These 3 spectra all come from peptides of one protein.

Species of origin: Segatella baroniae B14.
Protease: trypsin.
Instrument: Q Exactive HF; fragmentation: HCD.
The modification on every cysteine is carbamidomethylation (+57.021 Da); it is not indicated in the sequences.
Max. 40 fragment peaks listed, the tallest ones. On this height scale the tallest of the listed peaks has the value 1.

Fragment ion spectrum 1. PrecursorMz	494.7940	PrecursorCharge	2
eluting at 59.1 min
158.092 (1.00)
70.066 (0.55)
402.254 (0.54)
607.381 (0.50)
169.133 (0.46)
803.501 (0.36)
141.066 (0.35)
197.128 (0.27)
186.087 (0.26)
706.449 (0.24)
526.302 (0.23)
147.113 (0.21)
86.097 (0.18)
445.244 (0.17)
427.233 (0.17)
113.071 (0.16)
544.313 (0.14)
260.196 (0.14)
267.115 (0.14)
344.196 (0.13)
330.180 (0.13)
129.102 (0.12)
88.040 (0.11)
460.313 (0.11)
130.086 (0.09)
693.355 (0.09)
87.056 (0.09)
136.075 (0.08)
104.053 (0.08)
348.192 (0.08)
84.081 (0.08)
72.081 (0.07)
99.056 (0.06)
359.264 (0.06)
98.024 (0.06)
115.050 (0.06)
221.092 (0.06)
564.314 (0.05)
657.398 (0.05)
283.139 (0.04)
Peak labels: 147.11 y(1) +K, 260.20 y(2) +I, 359.26 y(3) +V, 460.31 y(4) +T, 607.38 y(5) +F, 706.45 y(6) +V, 803.50 y(7) +P, 402.25 y(7)++, 186.09 b(2) +NA, 283.14 b(3) +P, 129.10 y(1)-H2O, 130.09 y(1)-NH3, 87.06 a(1), 158.09 a(2), 169.13 int(PV-CO), 197.13 int(PV), 330.18 int(VFT-H2O), 344.20 int(PVF), 348.19 int(VFT), 445.24 int(PVFT), 544.31 int(PVFTV), 657.40 int(PVFTVI), 70.07 imm(P), 72.08 imm(V), 84.08 imm(K-NH3), 86.10 imm(L/I)
Suggested sequence: NAPVFTVIK, probability 0.99

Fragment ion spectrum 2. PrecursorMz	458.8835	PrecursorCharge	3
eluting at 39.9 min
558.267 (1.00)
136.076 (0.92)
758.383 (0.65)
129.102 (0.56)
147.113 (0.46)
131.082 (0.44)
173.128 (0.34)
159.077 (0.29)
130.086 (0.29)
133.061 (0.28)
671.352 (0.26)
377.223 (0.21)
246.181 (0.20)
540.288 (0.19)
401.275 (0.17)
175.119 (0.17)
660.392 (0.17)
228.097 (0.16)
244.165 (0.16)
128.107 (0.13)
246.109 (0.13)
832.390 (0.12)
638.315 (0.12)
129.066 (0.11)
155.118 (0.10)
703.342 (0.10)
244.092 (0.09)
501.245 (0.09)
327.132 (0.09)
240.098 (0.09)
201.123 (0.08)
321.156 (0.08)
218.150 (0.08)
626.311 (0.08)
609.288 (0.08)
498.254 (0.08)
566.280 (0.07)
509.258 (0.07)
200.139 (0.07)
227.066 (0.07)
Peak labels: 147.11 y(1) +K, 246.18 y(2) +V, 377.22 y(3) +M, 540.29 y(4) +Y, 703.34 y(5) +Y, 832.39 y(6) +E, 509.26 y(8)++ +GK, 566.28 y(9)++ +N, 244.09 b(2) +DQ, 129.10 y(1)-H2O, 130.09 y(1)-NH3, 227.07 b(2)-NH3, 136.08 imm(Y)
Suggested sequence: DQNGKEYYMVK, probability 0.99

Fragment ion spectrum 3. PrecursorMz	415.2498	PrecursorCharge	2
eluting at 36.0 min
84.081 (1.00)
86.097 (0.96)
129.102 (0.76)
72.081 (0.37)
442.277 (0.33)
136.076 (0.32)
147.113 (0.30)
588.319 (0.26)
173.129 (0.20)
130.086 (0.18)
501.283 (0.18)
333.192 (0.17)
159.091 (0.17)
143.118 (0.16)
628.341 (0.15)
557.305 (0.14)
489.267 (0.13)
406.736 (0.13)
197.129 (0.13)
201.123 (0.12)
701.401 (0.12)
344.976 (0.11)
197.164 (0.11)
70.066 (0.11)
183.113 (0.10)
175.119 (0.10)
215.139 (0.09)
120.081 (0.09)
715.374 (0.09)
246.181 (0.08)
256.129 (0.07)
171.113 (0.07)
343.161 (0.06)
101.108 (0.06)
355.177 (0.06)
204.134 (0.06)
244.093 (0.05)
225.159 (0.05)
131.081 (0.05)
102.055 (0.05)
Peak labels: 147.11 y(1) +K, 333.19 y(2) +W, 501.28 y(4) +PA, 588.32 y(5) +S, 701.40 y(6) +L, 129.10 y(1)-H2O, 130.09 y(1)-NH3, 225.16 b(2)-NH3, 101.11 a(1), 406.74 p-NH3++, 256.13 int(SPA), 355.18 int(PAW), 70.07 imm(P), 84.08 imm(K-NH3), 86.10 imm(L/I), 159.09 imm(W)
Suggested sequence: KLSPAWK, probability 0.99

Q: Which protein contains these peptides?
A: Aminopeptidase (PBR_2509, D8DZE9).

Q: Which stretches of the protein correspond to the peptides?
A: NAPVFTVIK (31-39), KLSPAWK (163-169), DQNGKEYYMVK (348-358).

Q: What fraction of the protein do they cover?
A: The peptides include 27 of the 402 residues of the protein (7%).